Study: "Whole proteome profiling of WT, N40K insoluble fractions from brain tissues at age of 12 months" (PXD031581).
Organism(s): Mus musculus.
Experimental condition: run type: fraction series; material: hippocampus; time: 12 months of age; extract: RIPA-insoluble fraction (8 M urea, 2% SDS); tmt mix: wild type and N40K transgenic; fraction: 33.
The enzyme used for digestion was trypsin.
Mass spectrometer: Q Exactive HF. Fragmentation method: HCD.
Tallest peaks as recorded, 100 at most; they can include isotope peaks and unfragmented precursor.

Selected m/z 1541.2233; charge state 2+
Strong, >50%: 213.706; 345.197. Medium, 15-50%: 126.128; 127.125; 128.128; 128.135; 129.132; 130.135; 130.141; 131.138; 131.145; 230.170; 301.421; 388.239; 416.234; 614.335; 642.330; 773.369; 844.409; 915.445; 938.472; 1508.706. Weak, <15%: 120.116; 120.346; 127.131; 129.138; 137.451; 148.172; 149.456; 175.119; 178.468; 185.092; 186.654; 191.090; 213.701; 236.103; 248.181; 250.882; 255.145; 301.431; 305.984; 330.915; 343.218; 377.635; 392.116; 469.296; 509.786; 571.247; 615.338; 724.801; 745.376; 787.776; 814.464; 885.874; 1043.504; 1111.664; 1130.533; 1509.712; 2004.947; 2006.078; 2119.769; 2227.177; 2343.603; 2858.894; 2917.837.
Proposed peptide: [+229.1629]-DAPEMAAQSPC[+57.0215]SVPSQGSNPSFFSTPR
Probability correct: 90%
Not ruled out: none
Molecular formula: C128[13C]4H202N35[15N]O45S2 | Theoretical neutral mass: 3080.4171 Da | Error: +4.9 ppm | Backbone bonds with an ion: 11 of 26 | Protein: Rho GTPase-activating protein 33 (Arhgap33, Q80YF9) | Residues: 1031-1057 | Taxon: Mus musculus | Precursor neutral mass: 3080.432 Da | Residues whose order the peaks leave open: P3-E4, P10-V13, P14-N19, P20-P26
Labelled peaks:
m/z 175.119: y1 +R
m/z 938.472: y8
m/z 1508.706: y14
m/z 345.197: b1 +[+229.1629]-D
m/z 416.234: b2 +A
m/z 642.330: b4 +PE
m/z 773.369: b5 +M
m/z 844.409: b6 +A
m/z 915.445: b7 +A
m/z 1043.504: b8 +Q
m/z 1130.533: b9 +S
m/z 255.145: y2-NH3
m/z 388.239: a2
m/z 614.335: a4
m/z 745.376: a5
m/z 185.092: internal SP
m/z 571.247: internal PSQGSN
m/z 230.170: cleaved tag
m/z 126.128: tag reporter
m/z 127.125: tag reporter
m/z 127.131: tag reporter
m/z 128.128: tag reporter
m/z 128.135: tag reporter
m/z 129.132: tag reporter
m/z 129.138: tag reporter
m/z 130.135: tag reporter
m/z 130.141: tag reporter
m/z 131.138: tag reporter
m/z 131.145: tag reporter
m/z 615.338: a4 isotope
m/z 1509.712: y14 isotope